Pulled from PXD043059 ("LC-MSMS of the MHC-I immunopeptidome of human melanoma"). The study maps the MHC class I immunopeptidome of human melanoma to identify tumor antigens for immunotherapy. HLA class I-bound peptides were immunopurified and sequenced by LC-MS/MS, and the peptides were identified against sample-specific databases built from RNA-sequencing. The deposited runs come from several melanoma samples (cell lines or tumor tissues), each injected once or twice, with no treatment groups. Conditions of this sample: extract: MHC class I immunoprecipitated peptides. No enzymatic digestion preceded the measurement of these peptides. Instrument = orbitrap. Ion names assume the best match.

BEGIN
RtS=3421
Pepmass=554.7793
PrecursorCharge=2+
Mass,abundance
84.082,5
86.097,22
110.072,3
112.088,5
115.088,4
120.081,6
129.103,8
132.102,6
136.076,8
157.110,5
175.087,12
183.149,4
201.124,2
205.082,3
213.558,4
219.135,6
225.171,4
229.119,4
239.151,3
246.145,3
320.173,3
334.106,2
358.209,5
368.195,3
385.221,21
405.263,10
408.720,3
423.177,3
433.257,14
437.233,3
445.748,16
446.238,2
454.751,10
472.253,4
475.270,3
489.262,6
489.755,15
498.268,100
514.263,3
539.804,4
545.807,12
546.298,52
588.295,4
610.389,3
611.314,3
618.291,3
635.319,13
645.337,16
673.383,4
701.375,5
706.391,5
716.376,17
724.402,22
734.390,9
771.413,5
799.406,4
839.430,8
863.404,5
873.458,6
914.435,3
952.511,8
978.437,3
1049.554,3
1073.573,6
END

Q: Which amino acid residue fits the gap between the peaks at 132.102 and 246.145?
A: The spacing comes out at 114.043. That corresponds to asparagine (N), residue mass 114.043.

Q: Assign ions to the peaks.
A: {"86.097": "imm L/I", "716.376": "b6", "645.337": "b5", "433.257": "b3", "405.263": "a3", "136.076": "imm Y", "132.102": "y1", "112.088": "imm R-NH3", "863.404": "b7", "229.119": "y2-NH3", "799.406": "b7-CH4SO", "320.173": "b2", "246.145": "y2"}

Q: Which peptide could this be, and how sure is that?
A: {"RYIPDAM(ox)NL": "confident"}
Further peaks fit a co-eluting peptide: RLDSYVRSL (2+), giving y2 219.135, b3 385.221, b4 472.253, b5 635.319, y6 724.402, b6 734.390, y7 839.430, y8 952.511